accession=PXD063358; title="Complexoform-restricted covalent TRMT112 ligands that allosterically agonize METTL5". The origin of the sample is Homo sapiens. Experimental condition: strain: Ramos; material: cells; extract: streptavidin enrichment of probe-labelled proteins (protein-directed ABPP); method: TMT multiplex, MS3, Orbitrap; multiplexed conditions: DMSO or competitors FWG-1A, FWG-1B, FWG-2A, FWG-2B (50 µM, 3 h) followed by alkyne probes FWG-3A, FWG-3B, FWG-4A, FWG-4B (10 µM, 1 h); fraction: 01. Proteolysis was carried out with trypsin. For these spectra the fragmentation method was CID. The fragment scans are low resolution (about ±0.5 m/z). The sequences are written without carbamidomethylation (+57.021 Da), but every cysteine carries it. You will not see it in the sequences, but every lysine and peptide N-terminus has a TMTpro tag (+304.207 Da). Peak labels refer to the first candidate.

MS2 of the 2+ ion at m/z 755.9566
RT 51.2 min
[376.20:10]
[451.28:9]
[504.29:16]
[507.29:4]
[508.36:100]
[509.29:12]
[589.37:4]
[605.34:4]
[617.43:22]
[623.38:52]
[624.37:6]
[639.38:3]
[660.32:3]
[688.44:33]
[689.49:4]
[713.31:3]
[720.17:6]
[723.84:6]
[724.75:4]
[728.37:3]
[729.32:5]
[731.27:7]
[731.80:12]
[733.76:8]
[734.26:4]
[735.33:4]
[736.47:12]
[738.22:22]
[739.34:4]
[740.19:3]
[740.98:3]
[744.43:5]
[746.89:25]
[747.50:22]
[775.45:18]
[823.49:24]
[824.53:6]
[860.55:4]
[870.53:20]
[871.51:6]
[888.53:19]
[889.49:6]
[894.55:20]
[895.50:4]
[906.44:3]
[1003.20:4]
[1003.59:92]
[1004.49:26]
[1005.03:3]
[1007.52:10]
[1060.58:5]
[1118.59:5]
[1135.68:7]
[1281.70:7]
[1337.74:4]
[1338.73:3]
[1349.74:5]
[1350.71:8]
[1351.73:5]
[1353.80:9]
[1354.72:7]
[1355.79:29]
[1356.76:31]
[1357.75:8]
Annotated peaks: 451.28 y1, 508.36 y2, 623.38 y3, 736.47 y4, 823.49 y5, 894.55 y6, 1007.52 y7, 1135.68 y8, 376.20 b1, 504.29 b2, 617.43 b3, 688.44 b4, 775.45 b5, 888.53 b6, 1003.59 b7, 1060.58 b8, 605.34 y3-H2O, 1118.59 y8-NH3, 870.53 b6-H2O, 589.37 a3, 860.55 a6, 746.89 precursor-H2O++, 509.29 y2 13C, 624.37 y3 13C, 689.49 b4 13C, 824.53 y5 13C, 889.49 b6 13C, 895.50 y6 13C, 1004.49 b7 13C
Peptide: AQLASLN[Deamidated]GK
Posterior probability: 0.99
Next best: none in contention
Precursor mass error: -1.7 ppm; Intensity explained: 68%; Measured neutral mass: 1509.899 Da; Residues whose order the peaks leave open: none